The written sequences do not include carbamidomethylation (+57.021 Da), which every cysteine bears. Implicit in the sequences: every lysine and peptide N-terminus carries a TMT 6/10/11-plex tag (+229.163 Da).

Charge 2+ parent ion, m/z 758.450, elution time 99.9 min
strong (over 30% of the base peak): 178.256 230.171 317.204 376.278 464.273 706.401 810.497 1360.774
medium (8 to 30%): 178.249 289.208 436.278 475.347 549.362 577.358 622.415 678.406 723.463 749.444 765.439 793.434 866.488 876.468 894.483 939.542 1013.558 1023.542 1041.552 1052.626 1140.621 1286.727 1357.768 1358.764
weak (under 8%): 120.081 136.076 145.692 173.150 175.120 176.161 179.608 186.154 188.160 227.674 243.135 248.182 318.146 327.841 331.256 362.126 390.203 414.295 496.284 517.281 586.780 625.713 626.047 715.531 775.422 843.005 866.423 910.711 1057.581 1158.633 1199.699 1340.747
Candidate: SFLESTFVK
Confidence: confident
Molecular formula: C66[13C]8H116N12[15N]2O19 | Monoisotopic mass: 1514.8750 Da | Matched intensity: 72% | Backbone bonds with an ion: 8 of 8 | Protein match: CRISPR-associated protein TM1801 (Dhaf_2185, B8FSK8) | Residues: 104-112
What each peak is: F immonium at 120.081, whole tag at 230.171, int(LE) at 243.135, a1 at 289.208, b1 at 317.204, y1 at 376.278, int(FLE) at 390.203, a2 at 436.278, b2 at 464.273, y2 at 475.347, a3 at 549.362, b3 at 577.358, y3 at 622.415, a4 at 678.406, b4 at 706.401, y4 at 723.463, p-H2O^2+ at 749.444, a5 at 765.439, b5-H2O at 775.422, b5 at 793.434, y5 at 810.497, a6 at 866.488, b6-H2O at 876.468, b6 at 894.483, y6 at 939.542, a7 at 1013.558, b7-H2O at 1023.542, b7 at 1041.552, y7 at 1052.626, b8 at 1140.621, y8 at 1199.699

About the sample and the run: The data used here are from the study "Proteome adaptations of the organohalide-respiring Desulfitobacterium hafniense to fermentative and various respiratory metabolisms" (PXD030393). Material from Desulfitobacterium hafniense DCB-2 was analysed. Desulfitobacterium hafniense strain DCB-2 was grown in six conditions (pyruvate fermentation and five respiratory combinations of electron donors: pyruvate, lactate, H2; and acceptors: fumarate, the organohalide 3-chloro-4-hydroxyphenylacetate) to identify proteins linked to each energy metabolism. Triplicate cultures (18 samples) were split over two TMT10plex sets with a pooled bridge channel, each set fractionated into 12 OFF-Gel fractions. Recorded for this sample: strain: DCB-2; material: cells; extract: OFF-Gel peptide fraction; fraction: 03. Proteins were cut into peptides with trypsin. Tandem mass spectra were obtained on Orbitrap Fusion Lumos by means of HCD fragmentation.